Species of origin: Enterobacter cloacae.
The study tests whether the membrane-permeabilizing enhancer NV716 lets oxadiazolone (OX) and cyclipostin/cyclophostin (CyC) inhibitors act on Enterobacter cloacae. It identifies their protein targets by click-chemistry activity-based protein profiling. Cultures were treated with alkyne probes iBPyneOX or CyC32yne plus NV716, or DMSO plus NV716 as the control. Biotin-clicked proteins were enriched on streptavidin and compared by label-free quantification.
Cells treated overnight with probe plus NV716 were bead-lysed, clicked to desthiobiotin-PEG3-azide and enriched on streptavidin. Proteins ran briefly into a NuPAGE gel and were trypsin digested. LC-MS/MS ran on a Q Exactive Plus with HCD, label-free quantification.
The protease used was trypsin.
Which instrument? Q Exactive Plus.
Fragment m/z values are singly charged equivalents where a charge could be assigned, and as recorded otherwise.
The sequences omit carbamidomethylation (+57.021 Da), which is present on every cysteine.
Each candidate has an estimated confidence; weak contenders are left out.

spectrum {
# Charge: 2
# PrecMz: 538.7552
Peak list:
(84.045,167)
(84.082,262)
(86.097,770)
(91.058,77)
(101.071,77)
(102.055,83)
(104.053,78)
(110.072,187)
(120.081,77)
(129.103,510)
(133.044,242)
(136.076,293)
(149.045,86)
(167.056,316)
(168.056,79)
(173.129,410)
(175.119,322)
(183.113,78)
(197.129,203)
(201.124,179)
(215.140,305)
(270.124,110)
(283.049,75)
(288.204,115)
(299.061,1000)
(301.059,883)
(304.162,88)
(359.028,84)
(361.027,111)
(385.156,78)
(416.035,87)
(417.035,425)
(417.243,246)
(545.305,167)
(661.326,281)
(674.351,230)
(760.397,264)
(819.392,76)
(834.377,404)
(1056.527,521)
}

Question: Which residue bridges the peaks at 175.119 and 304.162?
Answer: The distance between the peaks is 129.043, which fits the residue mass of glutamate (E), 129.043.

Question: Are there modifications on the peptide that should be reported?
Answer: No.

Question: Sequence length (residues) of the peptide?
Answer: Residue count: 8.

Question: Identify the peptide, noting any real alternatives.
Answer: ELCEQLER - 99%

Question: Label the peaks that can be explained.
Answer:
immonium E-H2O	84.045
immonium L/I	86.097
immonium Q	101.071
a1	102.055
immonium C(cam)	133.044
y1	175.119
a2	215.140
y2	304.162
b3-H2O	385.156
y3	417.243
y4	545.305
y5	674.351
y6	834.377

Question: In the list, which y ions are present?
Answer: y1, y2, y3, y4, y5 and y6.

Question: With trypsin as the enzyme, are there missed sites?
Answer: Count: 0.